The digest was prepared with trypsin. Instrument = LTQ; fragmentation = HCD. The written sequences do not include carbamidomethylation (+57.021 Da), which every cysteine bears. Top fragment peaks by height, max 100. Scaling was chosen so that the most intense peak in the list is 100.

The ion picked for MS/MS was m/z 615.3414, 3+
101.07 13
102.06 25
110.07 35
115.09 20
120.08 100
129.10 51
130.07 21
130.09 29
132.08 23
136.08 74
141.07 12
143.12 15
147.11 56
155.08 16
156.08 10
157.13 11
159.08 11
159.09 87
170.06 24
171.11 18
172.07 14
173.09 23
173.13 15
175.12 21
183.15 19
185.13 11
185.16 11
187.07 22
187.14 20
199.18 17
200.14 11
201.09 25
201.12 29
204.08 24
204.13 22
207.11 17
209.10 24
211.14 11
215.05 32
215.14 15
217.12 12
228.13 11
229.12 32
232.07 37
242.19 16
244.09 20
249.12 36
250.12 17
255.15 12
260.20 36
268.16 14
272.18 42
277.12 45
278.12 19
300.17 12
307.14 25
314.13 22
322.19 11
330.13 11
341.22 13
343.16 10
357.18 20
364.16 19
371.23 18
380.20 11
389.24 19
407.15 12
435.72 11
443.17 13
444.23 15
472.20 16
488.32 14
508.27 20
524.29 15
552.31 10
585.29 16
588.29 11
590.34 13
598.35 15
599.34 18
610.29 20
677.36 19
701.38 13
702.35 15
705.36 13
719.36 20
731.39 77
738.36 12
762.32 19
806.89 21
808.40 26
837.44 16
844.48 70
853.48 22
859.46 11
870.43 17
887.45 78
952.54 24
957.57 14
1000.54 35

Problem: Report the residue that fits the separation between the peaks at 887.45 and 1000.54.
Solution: The observed gap, 113.09, agrees with the residue mass of leucine or isoleucine (L/I), 113.08.

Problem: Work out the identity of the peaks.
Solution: 147.11 y1 +K, 260.20 y2 +I, 389.24 y3 +E, 731.39 y6 +DQV, 844.48 y7 +L, 957.57 y8 +I, 300.17 b2 +WI, 508.27 b4 +AH, 719.36 b7 +PGG, 887.45 b9 +PA, 444.23 b9^2, 1000.54 b10 +I, 129.10 y1-H2O, 130.09 y1-NH3, 242.19 y2-H2O, 371.23 y3-H2O, 598.35 y5-H2O, 599.34 y5-NH3, 272.18 a2, 322.19 internal IAH, 343.16 internal DQV, 357.18 internal LDQ, 380.20 internal PGGPA, 472.20 internal DQVE, 101.07 imm(Q), 102.06 imm(E), 110.07 imm(H), 159.09 imm(W)

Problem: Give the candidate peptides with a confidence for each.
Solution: WIAHPGGPAILDQVEIK
Match confidence: high

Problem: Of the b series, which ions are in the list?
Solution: b2, b4, b7, b9 and b10.